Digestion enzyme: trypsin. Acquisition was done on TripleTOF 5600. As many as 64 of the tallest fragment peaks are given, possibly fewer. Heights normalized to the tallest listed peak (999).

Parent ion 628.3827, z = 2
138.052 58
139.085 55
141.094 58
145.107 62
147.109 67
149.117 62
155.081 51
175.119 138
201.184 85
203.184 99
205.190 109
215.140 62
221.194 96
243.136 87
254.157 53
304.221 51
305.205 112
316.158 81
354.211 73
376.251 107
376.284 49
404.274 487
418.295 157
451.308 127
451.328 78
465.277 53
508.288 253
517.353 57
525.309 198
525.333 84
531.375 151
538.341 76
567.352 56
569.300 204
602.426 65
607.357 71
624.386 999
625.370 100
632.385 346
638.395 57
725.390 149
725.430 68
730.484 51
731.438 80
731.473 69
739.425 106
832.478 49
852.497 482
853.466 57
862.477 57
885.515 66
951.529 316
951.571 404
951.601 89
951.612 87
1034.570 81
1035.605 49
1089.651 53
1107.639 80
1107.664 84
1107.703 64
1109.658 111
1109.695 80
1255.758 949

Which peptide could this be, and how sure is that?
(+304.21)-VIDVPGPVR
Match confidence: 0.90
Close rivals: none found

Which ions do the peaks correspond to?
624.386 is y6, 404.274 is b1, 852.497 is y8, 632.385 is b3, 508.288 is y5-NH3, 525.309 is y5, 175.119 is y1, 354.211 is y3-NH3, 607.357 is y6-NH3, 731.473 is b4, 376.284 is a1